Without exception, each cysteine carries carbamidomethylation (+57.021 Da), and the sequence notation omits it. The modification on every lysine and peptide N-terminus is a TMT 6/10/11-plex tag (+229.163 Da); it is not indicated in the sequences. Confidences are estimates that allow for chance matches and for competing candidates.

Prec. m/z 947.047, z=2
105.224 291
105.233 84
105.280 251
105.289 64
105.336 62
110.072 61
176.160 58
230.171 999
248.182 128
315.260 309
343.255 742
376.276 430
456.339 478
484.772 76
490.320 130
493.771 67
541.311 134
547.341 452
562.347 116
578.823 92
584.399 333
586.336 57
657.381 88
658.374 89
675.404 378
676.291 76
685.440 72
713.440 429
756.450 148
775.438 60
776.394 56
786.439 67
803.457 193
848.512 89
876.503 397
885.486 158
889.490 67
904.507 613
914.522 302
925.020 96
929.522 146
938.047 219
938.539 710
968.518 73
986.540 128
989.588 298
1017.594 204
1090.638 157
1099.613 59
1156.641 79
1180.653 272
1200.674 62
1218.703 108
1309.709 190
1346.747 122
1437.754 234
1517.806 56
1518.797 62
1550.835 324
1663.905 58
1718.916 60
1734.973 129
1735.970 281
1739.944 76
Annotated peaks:
  230.171 tag ion
  343.255 b1
  938.539 p-NH3++
  904.507 y6
  456.339 b2
  547.341 y3
  376.276 y1
  713.440 b4
  876.503 b5
  675.404 y4
  584.399 b3
  1550.835 y11
  315.260 a1
  989.588 b6
  1180.653 y8
  1437.754 y10
  938.047 p-H2O++
  1017.594 y7
  803.457 y5
  1309.709 y9
  1090.638 b7
  490.320 y2
  1346.747 b9
  1218.703 b8
  848.512 a5
  658.374 y4-NH3
  786.439 y5-NH3
  1518.797 b11 13C
  1200.674 b8-H2O
  1517.806 b11
Candidates:
* ILQEYITQQGNK (0.99)
Modifications: only the fixed ones
Molecular formula: C79[13C]8H143N19[15N]2O25
Monoisotopic mass: 1892.0773 Da
Share of listed intensity explained: 71%
Protein match: AP-1 complex subunit mu-2 (Ap1m2, D3ZRP6)
Stretches of unproven order: none

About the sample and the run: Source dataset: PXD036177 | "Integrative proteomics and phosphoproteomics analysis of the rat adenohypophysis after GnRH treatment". The material is from Rattus norvegicus. Proteolysis: trypsin. Setup: Q Exactive HF, HCD.